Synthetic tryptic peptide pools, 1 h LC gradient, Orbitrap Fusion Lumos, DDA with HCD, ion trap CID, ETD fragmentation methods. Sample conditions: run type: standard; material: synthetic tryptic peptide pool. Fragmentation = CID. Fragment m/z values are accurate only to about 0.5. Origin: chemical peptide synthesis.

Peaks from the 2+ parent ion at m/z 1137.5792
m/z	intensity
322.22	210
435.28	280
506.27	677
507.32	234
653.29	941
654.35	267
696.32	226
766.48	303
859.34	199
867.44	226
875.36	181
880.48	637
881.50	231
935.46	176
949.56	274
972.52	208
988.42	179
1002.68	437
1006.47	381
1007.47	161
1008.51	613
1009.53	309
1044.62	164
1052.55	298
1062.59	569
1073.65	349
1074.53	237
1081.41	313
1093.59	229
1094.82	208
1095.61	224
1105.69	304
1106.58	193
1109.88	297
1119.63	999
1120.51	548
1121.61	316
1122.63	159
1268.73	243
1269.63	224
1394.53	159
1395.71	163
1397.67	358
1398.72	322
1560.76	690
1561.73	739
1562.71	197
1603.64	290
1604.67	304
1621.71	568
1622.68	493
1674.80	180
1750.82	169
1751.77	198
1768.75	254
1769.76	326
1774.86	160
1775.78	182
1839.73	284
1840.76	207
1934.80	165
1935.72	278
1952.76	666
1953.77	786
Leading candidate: EDAALTIYEM(ox)LQNIFAIFR
Reliability: firm
Monoisotopic mass: 2273.1402 Da
Precursor error: +1.6 ppm
Backbone bonds with an ion: 12 of 18
Peak annotations: 322.22: y2 | 435.28: y3 | 506.27: y4 | 653.29: y5 | 766.48: y6 | 880.48: y7 | 1008.51: y8 | 1121.61: y9 | 1268.73: y10 | 1397.67: y11 | 1560.76: y12 | 1774.86: y14 | 1006.47: b9 | 1394.53: b12 | 1621.71: b14 | 1768.75: b15 | 1839.73: b16 | 935.46: y15-H2O++ | 696.32: b7-H2O | 859.34: b8-H2O | 988.42: b9-H2O | 1603.64: b14-H2O | 1750.82: b15-H2O | 1751.77: b15-NH3 | 507.32: y4 M+1 | 654.35: y5 M+1 | 881.50: y7 M+1 | 1007.47: b9 M+1 | 1009.53: y8 M+1 | 1122.63: y9 M+1 | 1269.63: y10 M+1 | 1395.71: b12 M+1 | 1398.72: y11 M+1 | 1561.73: y12 M+1 | 1604.67: b14-H2O M+1 | 1622.68: b14 M+1 | 1769.76: b15 M+1 | 1775.78: y14 M+1 | 1840.76: b16 M+1